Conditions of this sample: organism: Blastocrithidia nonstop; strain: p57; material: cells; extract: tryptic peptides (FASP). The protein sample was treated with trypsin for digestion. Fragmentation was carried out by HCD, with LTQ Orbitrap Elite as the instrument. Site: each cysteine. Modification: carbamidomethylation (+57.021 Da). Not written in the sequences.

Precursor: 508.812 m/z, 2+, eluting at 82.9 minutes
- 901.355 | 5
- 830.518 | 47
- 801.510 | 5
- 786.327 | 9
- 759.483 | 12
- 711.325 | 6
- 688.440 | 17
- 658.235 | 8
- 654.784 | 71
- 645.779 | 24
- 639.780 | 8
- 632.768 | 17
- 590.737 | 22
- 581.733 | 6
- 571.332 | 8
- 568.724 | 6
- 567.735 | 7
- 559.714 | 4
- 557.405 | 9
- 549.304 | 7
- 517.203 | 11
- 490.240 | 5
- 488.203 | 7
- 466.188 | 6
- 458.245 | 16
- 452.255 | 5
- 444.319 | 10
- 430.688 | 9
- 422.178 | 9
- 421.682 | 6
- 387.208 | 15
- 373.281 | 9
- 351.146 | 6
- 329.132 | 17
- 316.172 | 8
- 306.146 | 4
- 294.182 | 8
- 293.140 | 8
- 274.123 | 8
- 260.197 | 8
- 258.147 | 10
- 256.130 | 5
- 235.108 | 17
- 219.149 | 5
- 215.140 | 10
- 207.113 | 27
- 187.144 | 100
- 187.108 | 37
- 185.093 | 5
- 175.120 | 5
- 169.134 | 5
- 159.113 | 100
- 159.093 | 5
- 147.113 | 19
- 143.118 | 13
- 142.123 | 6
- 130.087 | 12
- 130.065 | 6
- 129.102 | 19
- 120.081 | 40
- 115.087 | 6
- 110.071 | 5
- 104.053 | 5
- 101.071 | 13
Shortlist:
#1 SVAAMLALLK (99%)
PTMs: none
Formula: C46H85N11O12S
Monoisotopic mass: 1015.6100 Da
Bonds covered: 8 of 9
Order not shown by the fragments: S1-V2
Fragment ions: {"y1": 147.113, "y2": 260.197, "y3": 373.281, "y4": 444.319, "y5": 557.405, "y6": 688.440, "y7": 759.483, "y8": 830.518, "b2": 187.108, "b3": 258.147, "y1-H2O": 129.102, "y1-NH3": 130.087, "a2": 159.113, "internal-AAM": 274.123, "internal-AML": 316.172, "internal-AAML": 387.208, "immonium M": 104.053}